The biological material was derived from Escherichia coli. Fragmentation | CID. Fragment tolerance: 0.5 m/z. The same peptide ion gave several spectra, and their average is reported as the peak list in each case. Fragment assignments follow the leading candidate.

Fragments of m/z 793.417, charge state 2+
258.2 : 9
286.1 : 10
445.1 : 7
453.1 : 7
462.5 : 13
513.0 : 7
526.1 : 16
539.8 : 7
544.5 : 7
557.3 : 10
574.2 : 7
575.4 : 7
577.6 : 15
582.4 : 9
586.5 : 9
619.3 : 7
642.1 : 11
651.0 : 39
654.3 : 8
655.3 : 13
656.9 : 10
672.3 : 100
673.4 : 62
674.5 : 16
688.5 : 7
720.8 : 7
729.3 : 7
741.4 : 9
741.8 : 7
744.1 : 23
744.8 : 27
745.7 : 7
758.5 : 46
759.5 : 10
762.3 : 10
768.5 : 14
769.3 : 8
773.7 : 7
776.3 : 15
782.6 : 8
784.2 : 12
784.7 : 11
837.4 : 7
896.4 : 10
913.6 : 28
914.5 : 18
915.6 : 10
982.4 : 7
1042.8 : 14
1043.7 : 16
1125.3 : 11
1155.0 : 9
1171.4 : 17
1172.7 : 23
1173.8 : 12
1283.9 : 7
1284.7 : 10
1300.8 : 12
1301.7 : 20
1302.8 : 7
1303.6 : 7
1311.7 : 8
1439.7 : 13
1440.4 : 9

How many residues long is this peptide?
Residue count: 12.

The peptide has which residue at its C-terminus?
Lysine, symbol K.

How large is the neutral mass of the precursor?
1584.819 Da, where the mass equals 2 times (m/z − 1.00728).

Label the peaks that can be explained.
258.2 a_2 or y_2-H2O; 286.1 b_2; 462.5 y_3; 513.0 y_8-H2O++; 526.1 b_4-H2O; 544.5 b_4; 557.3 y_4-H2O; 575.4 y_4; 577.6 y_9-H2O++; 586.5 y_9++; 642.1 y_10-H2O++; 651.0 y_10++; 655.3 b_5-H2O or y_5-NH3; 672.3 y_5; 744.1 y_11++; 758.5 a_6; 768.5 b_6-H2O; 782.6 y_6-H2O; 784.7 precursor-H2O++; 896.4 b_7-H2O; 913.6 y_7; 1042.8 y_8; 1300.8 y_10; 1439.7 b_11

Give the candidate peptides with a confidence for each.
- VWEEEIKPLWEK - 0.99